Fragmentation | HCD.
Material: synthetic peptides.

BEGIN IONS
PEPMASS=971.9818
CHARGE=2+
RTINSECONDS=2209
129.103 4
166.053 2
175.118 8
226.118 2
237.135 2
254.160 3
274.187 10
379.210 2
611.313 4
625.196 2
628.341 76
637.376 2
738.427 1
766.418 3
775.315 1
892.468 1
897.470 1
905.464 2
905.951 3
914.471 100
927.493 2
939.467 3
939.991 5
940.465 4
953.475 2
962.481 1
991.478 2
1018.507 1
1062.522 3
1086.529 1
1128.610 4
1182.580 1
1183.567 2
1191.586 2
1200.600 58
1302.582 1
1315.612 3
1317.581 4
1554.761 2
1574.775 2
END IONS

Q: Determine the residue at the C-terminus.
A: It is arginine (R).

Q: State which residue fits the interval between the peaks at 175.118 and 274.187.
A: Difference 99.069, in line with valine (V) (residue mass 99.068).

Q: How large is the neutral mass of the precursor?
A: That works out to 1941.949 Da: (m/z − 1.00728) × 2.

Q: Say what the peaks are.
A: 175.12 (y1), 274.19 (y2), 628.34 (y5), 991.48 (y8), 1062.52 (y9), 1574.78 (y14), 914.47 (y16^2+), 1200.60 (b11), 1315.61 (b12), 611.31 (y5-NH3), 1302.58 (y11-NH3), 905.46 (y16-H2O^2+), 905.95 (y16-NH3^2+), 1182.58 (b11-H2O), 1183.57 (b11-NH3), 226.12 (int PQ), 254.16 (int PR), 637.38 (int PRAALQ)

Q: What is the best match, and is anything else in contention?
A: DPRAALQEATFDPQEVR [secure]

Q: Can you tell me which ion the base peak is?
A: m/z 914.471 is identified as y16^2+, representing the last 16 residues (PRAALQEATFDPQEVR), charge 2+.

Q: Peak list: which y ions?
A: y1, y2, y5, y8, y9, y14 and y16.